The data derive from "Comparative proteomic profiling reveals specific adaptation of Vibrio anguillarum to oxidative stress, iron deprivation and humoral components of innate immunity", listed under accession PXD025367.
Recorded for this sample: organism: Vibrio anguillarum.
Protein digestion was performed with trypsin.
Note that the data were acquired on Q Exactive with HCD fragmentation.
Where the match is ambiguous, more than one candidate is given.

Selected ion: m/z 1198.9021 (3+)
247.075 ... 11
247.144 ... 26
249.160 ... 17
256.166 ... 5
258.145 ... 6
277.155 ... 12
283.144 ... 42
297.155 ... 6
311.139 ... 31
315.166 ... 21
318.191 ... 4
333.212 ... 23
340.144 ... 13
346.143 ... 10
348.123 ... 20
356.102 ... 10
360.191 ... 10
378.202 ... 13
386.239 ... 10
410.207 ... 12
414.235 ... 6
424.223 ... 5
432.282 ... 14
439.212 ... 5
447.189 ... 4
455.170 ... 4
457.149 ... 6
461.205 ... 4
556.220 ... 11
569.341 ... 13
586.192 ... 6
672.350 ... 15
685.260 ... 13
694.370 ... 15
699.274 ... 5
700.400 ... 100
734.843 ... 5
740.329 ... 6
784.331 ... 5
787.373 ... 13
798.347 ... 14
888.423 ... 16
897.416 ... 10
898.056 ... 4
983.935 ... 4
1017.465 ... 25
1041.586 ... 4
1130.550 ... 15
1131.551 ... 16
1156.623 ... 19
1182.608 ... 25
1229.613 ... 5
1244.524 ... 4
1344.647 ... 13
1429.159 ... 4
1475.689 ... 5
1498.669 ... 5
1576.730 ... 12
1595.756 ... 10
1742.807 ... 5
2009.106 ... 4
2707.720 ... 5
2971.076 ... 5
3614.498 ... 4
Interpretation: LSNVNQMEHGETGVVFYLTMDVLETDCHVVSK
Est. probability: 99%
Other possibilities: none close
Molecular formula: C155H244N40O52S3
Backbone bonds with an ion: 16 of 31
Precursor neutral mass: 3593.684 Da
Stretches of unproven order: L1-N3, N5-M7, E8-V15, Y17-L18, T25-D26, V30-K32
Annotation:
247.075 ... 11 none
247.144 ... 26 none
249.160 ... 17 none
256.166 ... 5 internal GVV
258.145 ... 6 internal TGV
277.155 ... 12 none
283.144 ... 42 none
297.155 ... 6 b3-H2O
311.139 ... 31 none
315.166 ... 21 b3
318.191 ... 4 none
333.212 ... 23 y3
340.144 ... 13 internal CHV
346.143 ... 10 internal MDV
348.123 ... 20 internal TMD
356.102 ... 10 internal DCH
360.191 ... 10 internal YLT-H2O
378.202 ... 13 internal YLT
386.239 ... 10 a4
410.207 ... 12 internal VFY
414.235 ... 6 b4
424.223 ... 5 internal FYL
432.282 ... 14 y4
439.212 ... 5 internal CHVV
447.189 ... 4 internal TMDV
455.170 ... 4 internal MEHG
457.149 ... 6 internal TDCH
461.205 ... 4 internal LTMD
556.220 ... 11 none
569.341 ... 13 y5
586.192 ... 6 none
672.350 ... 15 y6
685.260 ... 13 none
694.370 ... 15 none
699.274 ... 5 none
700.400 ... 100 none
734.843 ... 5 none
740.329 ... 6 b14-NH3++
784.331 ... 5 none
787.373 ... 13 b7
798.347 ... 14 none
888.423 ... 16 y8
897.416 ... 10 none
898.056 ... 4 none
983.935 ... 4 none
1017.465 ... 25 y9
1041.586 ... 4 none
1130.550 ... 15 y10
1131.551 ... 16 y10 13C
1156.623 ... 19 none
1182.608 ... 25 none
1229.613 ... 5 y11
1244.524 ... 4 none
1344.647 ... 13 y12
1429.159 ... 4 none
1475.689 ... 5 y13
1498.669 ... 5 none
1576.730 ... 12 y14
1595.756 ... 10 b15
1742.807 ... 5 b16
2009.106 ... 4 none
2707.720 ... 5 none
2971.076 ... 5 none
3614.498 ... 4 none